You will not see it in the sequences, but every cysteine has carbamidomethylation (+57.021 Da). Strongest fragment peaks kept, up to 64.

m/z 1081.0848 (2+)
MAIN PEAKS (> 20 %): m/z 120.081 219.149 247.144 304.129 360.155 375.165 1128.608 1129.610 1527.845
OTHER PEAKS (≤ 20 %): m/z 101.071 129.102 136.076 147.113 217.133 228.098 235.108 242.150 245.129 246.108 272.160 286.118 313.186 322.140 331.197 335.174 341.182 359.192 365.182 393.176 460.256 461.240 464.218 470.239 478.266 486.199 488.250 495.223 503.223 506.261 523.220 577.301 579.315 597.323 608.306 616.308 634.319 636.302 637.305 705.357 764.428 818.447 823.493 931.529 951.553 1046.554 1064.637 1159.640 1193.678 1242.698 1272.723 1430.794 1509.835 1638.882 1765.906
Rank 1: FSSALQPGTLLDLLQIEGMK
Conf.: secure
Lower-ranked matches: none in contention
Theoretical neutral mass: 2160.1500 Da
Precursor mass error: +2.3 ppm
Bonds covered: 16 of 19
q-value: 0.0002
From protein: Vacuolar protein sorting-associated protein 37C (Vps37c, Q8R105)
Protein positions: 91-110
Fragment matches:
147.113: y1
335.174: y3
464.218: y4
577.301: y5
705.357: y6
818.447: y7
931.529: y8
1046.554: y9
1159.640: y10
1272.723: y11
1430.794: y13
1527.845: y14
764.428: y14(2+)
235.108: b2
322.140: b3
393.176: b4
506.261: b5
634.319: b6
129.102: y1-H2O
1509.835: y14-H2O
1638.882: y15-NH3
304.129: b3-H2O
375.165: b4-H2O
488.250: b5-H2O
616.308: b6-H2O
365.182: a4
478.266: a5
228.098: int SSA-H2O
242.150: int LQ
246.108: int SSA
272.160: int SAL
313.186: int ALQ
359.192: int SSAL
597.323: int PGTLLD
101.071: Imm-Q
120.081: Imm-F

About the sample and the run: Species in the dataset: Homo sapiens and Mus musculus. The study profiles the proteome of exosomes and exomeres from cancer cell lines, tissue explants, plasma and other bodily fluids to find pan-exosome markers and cancer-specific exosomal protein biomarkers. Conditions of this sample: strain: 4T1 (breast cancer cell line); material: exosomes from cell culture supernatant; extract: sequential ultracentrifugation, tryptic digest. Proteolysis was carried out with trypsin. Fragmentation by HCD.